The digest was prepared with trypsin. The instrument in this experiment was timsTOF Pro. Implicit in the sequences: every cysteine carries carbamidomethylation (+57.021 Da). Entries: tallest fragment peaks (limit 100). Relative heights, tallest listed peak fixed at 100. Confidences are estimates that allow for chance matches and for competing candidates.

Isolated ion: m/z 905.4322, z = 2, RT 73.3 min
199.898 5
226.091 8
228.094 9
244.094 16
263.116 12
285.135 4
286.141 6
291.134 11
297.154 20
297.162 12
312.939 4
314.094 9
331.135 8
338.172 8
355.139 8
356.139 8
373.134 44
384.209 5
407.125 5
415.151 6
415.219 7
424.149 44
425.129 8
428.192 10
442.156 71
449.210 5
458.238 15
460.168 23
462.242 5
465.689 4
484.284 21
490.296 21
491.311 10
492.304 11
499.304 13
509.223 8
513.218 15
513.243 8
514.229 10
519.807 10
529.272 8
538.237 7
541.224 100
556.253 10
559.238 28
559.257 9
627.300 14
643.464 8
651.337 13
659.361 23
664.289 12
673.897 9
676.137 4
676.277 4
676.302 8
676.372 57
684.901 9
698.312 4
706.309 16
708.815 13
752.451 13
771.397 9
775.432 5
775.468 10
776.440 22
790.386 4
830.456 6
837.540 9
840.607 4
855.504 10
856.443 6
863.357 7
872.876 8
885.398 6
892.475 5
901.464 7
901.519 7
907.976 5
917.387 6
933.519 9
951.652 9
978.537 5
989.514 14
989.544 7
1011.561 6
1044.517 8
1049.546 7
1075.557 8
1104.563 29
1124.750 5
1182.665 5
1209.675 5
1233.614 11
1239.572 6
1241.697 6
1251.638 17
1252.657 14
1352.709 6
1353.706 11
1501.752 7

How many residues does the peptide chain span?
15 residues in total.

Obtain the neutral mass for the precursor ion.
1808.850 Da, which is the difference m/z − 1.00728 multiplied by 2.

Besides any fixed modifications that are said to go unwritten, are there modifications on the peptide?
Reportable modification: yes; acetylation on the N-terminus.

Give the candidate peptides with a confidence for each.
  (ac)-SDQSVFDVDVWTLTR [99%]

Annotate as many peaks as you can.
490.30 y4 | 676.37 y5 | 775.43 y6 | 989.54 y8 | 1104.56 y9 | 1251.64 y10 | 373.13 b3 | 460.17 b4 | 559.24 b5 | 706.31 b6 | 659.36 y5-17 | 1233.61 y10-18 | 442.16 b4-18 | 541.22 b5-18

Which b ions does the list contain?
b3, b4, b5 and b6.

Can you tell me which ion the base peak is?
The ion b5-18 gives the peak at m/z 541.224; it corresponds to the first 5 residues (SDQSV), charge 1+ after loss of water.

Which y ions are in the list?
y4, y5, y6, y8, y9 and y10.

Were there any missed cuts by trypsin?
No missed cleavages.